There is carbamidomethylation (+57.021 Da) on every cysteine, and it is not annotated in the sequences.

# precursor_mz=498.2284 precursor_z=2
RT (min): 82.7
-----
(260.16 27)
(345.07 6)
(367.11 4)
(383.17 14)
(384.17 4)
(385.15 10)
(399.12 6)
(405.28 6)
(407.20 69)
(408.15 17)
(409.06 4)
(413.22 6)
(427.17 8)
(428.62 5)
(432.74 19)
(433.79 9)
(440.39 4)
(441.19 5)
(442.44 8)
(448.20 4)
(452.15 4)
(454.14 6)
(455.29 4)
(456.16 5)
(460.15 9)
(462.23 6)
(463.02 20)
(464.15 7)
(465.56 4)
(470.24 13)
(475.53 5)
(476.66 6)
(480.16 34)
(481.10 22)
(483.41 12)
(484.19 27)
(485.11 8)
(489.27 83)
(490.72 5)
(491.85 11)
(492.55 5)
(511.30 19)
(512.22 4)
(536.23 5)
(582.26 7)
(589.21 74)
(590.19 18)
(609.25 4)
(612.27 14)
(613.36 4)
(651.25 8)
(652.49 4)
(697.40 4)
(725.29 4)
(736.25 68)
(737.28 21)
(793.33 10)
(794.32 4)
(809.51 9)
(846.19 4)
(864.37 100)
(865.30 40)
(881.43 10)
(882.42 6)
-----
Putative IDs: {"ALCDEFGAL": 0.99}
Mods: only the fixed ones
Elemental formula: C43H66N10O15S
Theoretical neutral mass: 994.4430 Da
Error: -0.7 ppm
Explained intensity: 57%
Bonds covered: 6 of 8
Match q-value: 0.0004
Source protein: Glutamate-1-semialdehyde 2,1-aminomutase (hemL, Q8X4V5)
Taxon: Escherichia coli
Measured neutral mass: 994.442 Da
Specificity: one end was not made by the enzyme
Fragment assignments: {"y3": 260.16, "b3": 345.07, "y4": 407.20, "y4 isotope": 408.15, "b4": 460.15, "precursor-H2O^2+": 489.27, "y5": 536.23, "b5": 589.21, "b5 isotope": 590.19, "y6": 651.25, "b6": 736.25, "b6 isotope": 737.28, "b7": 793.33, "b7 isotope": 794.32, "b8": 864.37, "b8 isotope": 865.30}

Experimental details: Sampled organism(s): Escherichia coli. Sample conditions: method: C18 nanoLC, Orbitrap Fusion Lumos, positive mode, DDA CID. Cleaved with trypsin. Method used for fragmentation: CID. Fragment masses are of low resolution, good to about 0.5 m/z.